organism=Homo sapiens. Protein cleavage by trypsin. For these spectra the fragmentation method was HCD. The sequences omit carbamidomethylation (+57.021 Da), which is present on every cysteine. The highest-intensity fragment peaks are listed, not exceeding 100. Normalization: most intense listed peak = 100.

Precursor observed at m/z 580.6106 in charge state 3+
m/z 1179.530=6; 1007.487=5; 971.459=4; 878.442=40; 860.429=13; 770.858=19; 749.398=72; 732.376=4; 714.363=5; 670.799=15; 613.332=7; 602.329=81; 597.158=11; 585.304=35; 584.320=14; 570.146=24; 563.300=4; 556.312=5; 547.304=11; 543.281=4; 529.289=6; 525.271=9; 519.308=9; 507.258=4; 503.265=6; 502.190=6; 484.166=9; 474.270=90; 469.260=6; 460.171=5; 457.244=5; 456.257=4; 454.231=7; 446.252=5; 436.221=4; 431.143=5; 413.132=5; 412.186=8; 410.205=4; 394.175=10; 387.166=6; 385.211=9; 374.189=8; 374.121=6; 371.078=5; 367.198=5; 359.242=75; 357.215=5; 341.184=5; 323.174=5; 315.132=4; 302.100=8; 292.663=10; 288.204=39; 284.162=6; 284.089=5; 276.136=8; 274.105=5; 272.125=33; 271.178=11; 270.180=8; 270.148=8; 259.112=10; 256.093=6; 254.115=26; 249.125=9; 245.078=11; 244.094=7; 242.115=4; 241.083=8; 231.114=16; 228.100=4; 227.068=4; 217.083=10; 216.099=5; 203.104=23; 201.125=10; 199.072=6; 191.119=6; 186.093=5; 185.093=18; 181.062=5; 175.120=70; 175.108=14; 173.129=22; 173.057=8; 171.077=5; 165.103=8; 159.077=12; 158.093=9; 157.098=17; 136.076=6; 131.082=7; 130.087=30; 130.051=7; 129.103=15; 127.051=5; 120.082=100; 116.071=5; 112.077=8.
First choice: TTSISAGN(deam)EEFQDAIR
P(correct): 99%
Theoretical neutral mass: 1738.8010 Da
Precursor neutral mass: 1738.810 Da
Residues whose order the peaks leave open: S3-A6, G7-N8
Assigned peaks:
immonium F: 120.082
y_4: 474.270
y_5: 602.329
y_3: 359.242
y_6: 749.398
y_1: 175.120
y_7: 878.442
y_2: 288.204
y_5-NH3: 585.304
b_3-H2O: 272.125
b_2: 203.104
int SI-CO: 173.129
b_2-H2O: 185.093
a_2: 175.108
y_5-H2O: 584.320
y_7-H2O: 860.429
int SA: 159.077
int N(deam)E: 245.078
y_2-NH3: 271.178
y_5-H2O++: 292.663
int N(deam)E-CO: 217.083
int SI: 201.125
y_1-NH3: 158.093
b_4-H2O: 385.211
int GN(deam): 173.057
int FQ: 276.136
int GN(deam)E: 302.100
int QD: 244.094
int SA-CO: 131.082
y_10: 1179.530
int N(deam)EE: 374.121
y_4-NH3: 457.244
int GN(deam)E-H2O: 284.089
y_8: 1007.487
int GN(deam)EE: 431.143
int SAG: 216.099
y_6-NH3: 732.376
int N(deam)E-H2O: 227.068
y_4-H2O: 456.257
int QDA: 315.132
b_6-H2O: 543.281